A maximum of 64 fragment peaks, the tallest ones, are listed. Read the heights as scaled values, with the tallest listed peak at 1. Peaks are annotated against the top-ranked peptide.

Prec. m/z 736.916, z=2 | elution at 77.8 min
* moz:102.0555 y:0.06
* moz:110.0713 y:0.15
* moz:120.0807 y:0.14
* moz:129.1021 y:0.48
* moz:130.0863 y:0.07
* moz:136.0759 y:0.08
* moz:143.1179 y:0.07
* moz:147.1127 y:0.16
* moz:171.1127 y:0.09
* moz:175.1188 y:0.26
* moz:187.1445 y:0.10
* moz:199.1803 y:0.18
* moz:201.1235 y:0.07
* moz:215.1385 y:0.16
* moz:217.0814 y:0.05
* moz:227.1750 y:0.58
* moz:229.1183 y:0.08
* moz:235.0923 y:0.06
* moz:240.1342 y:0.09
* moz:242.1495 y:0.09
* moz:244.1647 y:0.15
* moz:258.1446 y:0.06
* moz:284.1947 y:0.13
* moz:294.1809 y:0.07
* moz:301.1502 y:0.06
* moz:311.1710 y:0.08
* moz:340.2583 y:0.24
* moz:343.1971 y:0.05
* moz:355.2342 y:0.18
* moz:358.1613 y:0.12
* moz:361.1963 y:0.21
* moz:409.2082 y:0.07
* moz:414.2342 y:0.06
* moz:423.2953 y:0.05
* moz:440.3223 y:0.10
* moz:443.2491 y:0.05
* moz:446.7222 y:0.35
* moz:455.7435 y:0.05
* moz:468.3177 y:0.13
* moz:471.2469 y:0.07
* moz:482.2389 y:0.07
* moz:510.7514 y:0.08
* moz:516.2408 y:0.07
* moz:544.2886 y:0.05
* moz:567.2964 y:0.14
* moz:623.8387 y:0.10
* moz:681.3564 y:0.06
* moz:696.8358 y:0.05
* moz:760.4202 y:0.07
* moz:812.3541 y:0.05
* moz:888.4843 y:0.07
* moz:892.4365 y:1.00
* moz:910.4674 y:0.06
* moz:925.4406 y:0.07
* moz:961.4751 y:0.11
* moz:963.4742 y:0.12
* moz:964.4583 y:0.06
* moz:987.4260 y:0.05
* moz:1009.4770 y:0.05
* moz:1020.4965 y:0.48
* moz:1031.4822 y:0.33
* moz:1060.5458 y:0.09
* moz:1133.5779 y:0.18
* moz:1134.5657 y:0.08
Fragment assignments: y1 = 175.1188, y6 = 544.2886, y10 = 892.4365, y10²⁺ = 446.7222, y11 = 963.4742, y11²⁺ = 482.2389, y12 = 1020.4965, y12²⁺ = 510.7514, y13 = 1133.5779, y13²⁺ = 567.2964, y14²⁺ = 623.8387, b2 = 227.1750, b3 = 340.2583, a2 = 199.1803, internal LG-CO = 143.1179, internal LG = 171.1127, internal LGA = 242.1495, internal LLG = 284.1947, internal LLGA = 355.2342, immonium H = 110.0713
Plausible peptides:
1) LLLLGAPGGHGGPASR: 0.90
Mods: none | Backbone bonds with an ion: 7 of 15 | Observed mass: 1471.817 Da | Order not fixed by the main ion series: P7-H10, G11-S15

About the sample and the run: The study covers Homo sapiens and Mus musculus. Protease for the digest: trypsin. The instrument used was Q Exactive.